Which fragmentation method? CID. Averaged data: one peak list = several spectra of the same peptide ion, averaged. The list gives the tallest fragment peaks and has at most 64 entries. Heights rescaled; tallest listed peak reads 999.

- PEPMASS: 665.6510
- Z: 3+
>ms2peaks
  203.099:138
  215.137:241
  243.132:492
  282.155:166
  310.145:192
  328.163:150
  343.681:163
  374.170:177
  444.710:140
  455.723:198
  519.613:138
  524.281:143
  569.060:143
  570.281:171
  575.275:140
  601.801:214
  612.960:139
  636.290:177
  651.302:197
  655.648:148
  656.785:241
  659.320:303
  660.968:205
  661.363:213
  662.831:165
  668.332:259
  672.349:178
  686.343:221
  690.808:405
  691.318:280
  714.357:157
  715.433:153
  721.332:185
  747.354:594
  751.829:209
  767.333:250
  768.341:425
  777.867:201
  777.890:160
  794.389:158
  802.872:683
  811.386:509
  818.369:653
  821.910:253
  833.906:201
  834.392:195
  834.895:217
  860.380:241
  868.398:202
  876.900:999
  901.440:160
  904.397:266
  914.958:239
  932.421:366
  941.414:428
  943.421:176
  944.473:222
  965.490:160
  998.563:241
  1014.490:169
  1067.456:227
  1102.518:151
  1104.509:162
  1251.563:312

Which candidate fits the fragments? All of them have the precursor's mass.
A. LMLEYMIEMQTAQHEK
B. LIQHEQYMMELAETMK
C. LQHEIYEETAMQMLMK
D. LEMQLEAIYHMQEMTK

LEMQLEAIYHMQEMTK, choice D. b and y ions matched to peaks: 2 for A, 1 for B, 2 for C and 12 for D.

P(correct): 99%
Interpreted peaks: 636.290 (y(5)) | 767.333 (y(6)) | 904.397 (y(7)) | 1067.456 (y(8)) | 1251.563 (y(10)) | 690.808 (y(11)++) | 747.354 (y(12)++) | 811.386 (y(13)++) | 876.900 (y(14)++) | 941.414 (y(15)++) | 243.132 (b(2)) | 374.170 (b(3)) | 310.145 (y(5)-NH3++) | 802.872 (y(13)-NH3++) | 868.398 (y(14)-NH3++) | 932.421 (y(15)-H2O++) | 215.137 (a(2)) | 691.318 (y(11)++ isotope)